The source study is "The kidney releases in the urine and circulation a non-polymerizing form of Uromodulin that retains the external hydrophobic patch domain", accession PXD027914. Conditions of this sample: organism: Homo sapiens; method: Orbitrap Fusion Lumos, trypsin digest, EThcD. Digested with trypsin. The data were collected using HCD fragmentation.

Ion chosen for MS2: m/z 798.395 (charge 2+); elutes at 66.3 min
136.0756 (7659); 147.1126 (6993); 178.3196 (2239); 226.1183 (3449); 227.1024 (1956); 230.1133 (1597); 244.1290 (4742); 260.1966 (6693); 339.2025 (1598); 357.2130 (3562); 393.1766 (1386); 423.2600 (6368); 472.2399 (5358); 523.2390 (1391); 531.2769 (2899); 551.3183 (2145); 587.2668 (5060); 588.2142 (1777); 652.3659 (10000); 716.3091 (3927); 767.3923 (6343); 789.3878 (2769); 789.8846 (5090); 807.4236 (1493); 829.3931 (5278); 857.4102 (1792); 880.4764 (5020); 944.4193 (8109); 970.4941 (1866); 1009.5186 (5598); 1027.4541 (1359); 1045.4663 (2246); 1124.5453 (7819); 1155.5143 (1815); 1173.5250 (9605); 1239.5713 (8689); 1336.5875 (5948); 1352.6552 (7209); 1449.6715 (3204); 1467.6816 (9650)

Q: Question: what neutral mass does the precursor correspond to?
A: The calculation (m/z − 1.00728) × 2 returns 1594.775 Da.

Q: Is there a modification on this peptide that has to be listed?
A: Negative.

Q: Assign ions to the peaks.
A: 136.0756: immonium Y, 147.1126: y_1, 226.1183: b_2-H2O, 227.1024: b_2-NH3, 230.1133: int. TQ, 244.1290: b_2, 260.1966: y_2, 339.2025: b_3-H2O, 357.2130: b_3, 393.1766: int. TQY, 423.2600: y_3, 472.2399: b_4, 523.2390: b_9++, 551.3183: y_4, 587.2668: b_5, 652.3659: y_5, 716.3091: b_6, 767.3923: y_6, 789.3878: parent-H2O++, 789.8846: parent-NH3++, 829.3931: b_7, 880.4764: y_7, 944.4193: b_8, 1009.5186: y_8, 1027.4541: b_9-H2O, 1045.4663: b_9, 1124.5453: y_9, 1155.5143: b_10-H2O, 1173.5250: b_10, 1239.5713: y_10, 1336.5875: b_11, 1352.6552: y_11, 1449.6715: b_12, 1467.6816: y_12

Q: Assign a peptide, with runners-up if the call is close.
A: KDLDDEIDTQYLK 99%

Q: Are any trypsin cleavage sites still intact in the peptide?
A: Missed sites: 1, after K1.